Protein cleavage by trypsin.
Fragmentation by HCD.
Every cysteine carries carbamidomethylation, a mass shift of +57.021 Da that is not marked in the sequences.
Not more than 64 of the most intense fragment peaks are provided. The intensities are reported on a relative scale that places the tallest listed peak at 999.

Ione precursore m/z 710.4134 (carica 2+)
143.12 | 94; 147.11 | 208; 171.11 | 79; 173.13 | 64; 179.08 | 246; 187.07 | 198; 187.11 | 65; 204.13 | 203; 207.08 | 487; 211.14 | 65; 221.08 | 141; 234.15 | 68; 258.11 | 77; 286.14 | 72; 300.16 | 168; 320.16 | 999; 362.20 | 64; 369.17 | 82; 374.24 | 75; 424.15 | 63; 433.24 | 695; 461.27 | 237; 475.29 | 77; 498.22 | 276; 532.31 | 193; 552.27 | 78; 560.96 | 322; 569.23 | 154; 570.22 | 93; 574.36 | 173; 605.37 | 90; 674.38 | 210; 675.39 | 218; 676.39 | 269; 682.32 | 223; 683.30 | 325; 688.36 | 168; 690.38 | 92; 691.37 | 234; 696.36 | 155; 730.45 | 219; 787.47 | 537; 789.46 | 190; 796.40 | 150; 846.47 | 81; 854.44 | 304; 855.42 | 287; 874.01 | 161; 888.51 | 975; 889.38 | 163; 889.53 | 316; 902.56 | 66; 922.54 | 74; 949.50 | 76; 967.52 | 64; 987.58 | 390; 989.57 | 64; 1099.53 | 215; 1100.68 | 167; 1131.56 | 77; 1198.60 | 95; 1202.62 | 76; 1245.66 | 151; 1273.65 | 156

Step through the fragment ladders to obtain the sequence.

The precursor is at m/z 710.4134, its charge is 2+, and its neutral mass is 1418.812 Da.

The y-ion series, read from the C-terminus, with a start of 19.018 (water plus a proton):
y1 147.11: +128.09 = K
y2 204.13: +57.02 = G
y4 374.24: +170.11 = tentatively A + V, or G + L/I, order unknown
y5 461.27: +87.03 = S
y6 574.36: +113.09 = L/I
y? 730.45: +156.09 = tentatively R, or G + V, order unknown
y? 787.47: +57.02 = G
y? 888.51: +101.04 = T
y? 987.58: +99.07 = V
Delta (MH+ - last y): 432.24 = a gap (residues unknown)

b series (read from the N-terminus; start 1.007, a proton):
b1 207.08: +206.07 = Y with the terminal +43.01
b2 320.16: +113.08 = L/I
b3 433.24: +113.08 = L/I
b4 532.31: +99.07 = V
b6 690.38: +158.07 = tentatively A + S, or G + T, order unknown
b? 846.47: +156.09 = tentatively R, or G + V, order unknown

From these steps alone: [Carbamyl]-YLLVTG{156.09}LS{170.11}GK. Mass does not tell L from I, so L stands for either.

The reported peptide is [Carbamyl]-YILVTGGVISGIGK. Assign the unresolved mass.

GV accounts for the 156.09 gap (calc. 156.090).
GI accounts for the 170.11 gap (calc. 170.106).
The peptide's calculated mass is 1418.813 Da.

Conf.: almost certain, 99%
Peak identities: 147.11 -> y1; 204.13 -> y2; 374.24 -> y4; 461.27 -> y5; 574.36 -> y6; 730.45 -> y8; 787.47 -> y9; 888.51 -> y10; 987.58 -> y11; 207.08 -> b1; 320.16 -> b2; 433.24 -> b3; 532.31 -> b4; 690.38 -> b6; 846.47 -> b8; 187.11 -> y2-NH3; 179.08 -> a1; 143.12 -> internal GI-CO; 171.11 -> internal GI